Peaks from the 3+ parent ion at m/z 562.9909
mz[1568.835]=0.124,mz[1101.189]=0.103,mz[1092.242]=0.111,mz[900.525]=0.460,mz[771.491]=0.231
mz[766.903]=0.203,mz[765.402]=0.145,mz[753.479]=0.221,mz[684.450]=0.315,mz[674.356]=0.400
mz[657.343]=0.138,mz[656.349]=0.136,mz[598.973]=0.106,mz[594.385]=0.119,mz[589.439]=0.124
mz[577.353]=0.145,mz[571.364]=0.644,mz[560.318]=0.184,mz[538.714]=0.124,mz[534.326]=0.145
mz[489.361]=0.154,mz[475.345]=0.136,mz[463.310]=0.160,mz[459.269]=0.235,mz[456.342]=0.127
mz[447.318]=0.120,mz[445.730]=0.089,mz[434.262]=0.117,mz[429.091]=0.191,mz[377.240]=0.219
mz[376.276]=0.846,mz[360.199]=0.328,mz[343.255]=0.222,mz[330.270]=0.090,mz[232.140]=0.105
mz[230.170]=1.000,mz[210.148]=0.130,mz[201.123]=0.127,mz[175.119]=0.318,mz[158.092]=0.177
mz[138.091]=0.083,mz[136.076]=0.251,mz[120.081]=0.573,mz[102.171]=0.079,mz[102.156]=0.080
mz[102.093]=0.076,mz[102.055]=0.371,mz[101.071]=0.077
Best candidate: [TMT6plex]-LLDISELNTVGAGR, very strong, 99%
Modifications: a TMT 6/10/11-plex tag on the N-terminus | Molecular formula: C70[13C]4H128N19[15N]O24 | Calculated monoisotopic mass: 1685.9515 Da | Intensity explained: 51% | Bond coverage: 12 of 13 | Protein match: Wolf-Hirschhorn syndrome candidate 2 (Human) (Nelfa, Q5U2N1) | Protein's organism: Rattus norvegicus | Measured neutral mass: 1685.951 Da | Residues the ladder does not order: G11-A12
Ion assignments: tag ion (230.170), b3+ (571.364), b6+ (900.525), y7+ (674.356), E immonium (102.055), y4+ (360.199), y1+ (175.119), b4+ (684.450), y5+ (459.269), b5+ (771.491), b1+ (343.255), b5-H2O+ (753.479), y6+ (560.318), y1-NH3+ (158.092), y7-H2O+ (656.349), b2+ (456.342), y2+ (232.140)

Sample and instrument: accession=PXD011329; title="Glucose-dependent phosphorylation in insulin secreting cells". This one is from Rattus norvegicus. The sample: strain: INS-1E; material: cell lysate; medium: Krebs-Ringer bicarbonate HEPES buffer; multiplexed conditions: high glucose 16.7 mM and low glucose 2.5 mM at 5, 30 and 60 min. Enzymatic digestion was performed using trypsin. Acquired on LTQ Orbitrap Elite.